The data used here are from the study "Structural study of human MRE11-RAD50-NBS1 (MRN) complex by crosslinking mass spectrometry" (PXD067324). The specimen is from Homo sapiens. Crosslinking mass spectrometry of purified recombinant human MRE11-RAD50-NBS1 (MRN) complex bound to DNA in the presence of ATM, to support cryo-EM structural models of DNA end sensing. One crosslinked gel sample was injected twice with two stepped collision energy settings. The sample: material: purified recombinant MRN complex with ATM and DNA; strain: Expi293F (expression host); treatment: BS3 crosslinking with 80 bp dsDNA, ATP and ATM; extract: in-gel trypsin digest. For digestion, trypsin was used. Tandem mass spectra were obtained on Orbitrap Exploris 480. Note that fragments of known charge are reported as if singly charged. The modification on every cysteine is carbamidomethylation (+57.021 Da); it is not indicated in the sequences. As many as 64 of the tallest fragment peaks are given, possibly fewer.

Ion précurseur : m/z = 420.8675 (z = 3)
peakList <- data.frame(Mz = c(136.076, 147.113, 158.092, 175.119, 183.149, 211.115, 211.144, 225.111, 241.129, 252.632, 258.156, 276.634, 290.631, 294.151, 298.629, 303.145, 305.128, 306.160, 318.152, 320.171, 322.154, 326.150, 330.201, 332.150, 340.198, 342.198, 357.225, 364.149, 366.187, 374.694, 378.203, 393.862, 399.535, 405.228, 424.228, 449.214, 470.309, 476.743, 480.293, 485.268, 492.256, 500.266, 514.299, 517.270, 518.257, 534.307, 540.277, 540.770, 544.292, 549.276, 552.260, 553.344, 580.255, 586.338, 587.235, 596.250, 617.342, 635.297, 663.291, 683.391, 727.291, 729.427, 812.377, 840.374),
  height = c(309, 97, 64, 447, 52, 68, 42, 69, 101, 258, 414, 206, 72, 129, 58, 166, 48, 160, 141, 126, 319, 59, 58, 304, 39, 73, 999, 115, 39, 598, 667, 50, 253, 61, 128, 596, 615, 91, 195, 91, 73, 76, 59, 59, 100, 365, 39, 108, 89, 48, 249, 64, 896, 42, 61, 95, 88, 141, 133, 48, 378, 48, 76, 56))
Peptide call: YREMM[Oxidation]IVM[Oxidation]R
Probability correct: 0.80
Runners-up: YREM[Oxidation]MIVM[Oxidation]R 0.15
The fragments leave the site open.
From protein: DNA repair protein RAD50 (RAD50, Q92878)
Residues: 1104-1112
Taxon: Homo sapiens
Measured neutral mass: 1259.581 Da
Fragment matches, taking the likeliest candidate: y1 (175.119), y2 (322.154), y3²⁺ (211.115), y4 (534.307), y6 (812.377), b2 (320.171), b3 (449.214), b3²⁺ (225.111), b4 (580.255), b4²⁺ (290.631), b5 (727.291), b5²⁺ (364.149), b6 (840.374), y1-NH3 (158.092), y2-CH4SO (258.156), y2-NH3 (305.128), y3-CH4SO (357.225), y4-CH4SO (470.309), y5-CH4SO (617.342), b2-NH3 (303.145), b5-CH4SO (663.291), a4 (552.260), prec-CH4SO³⁺ (399.535), imm Y (136.076)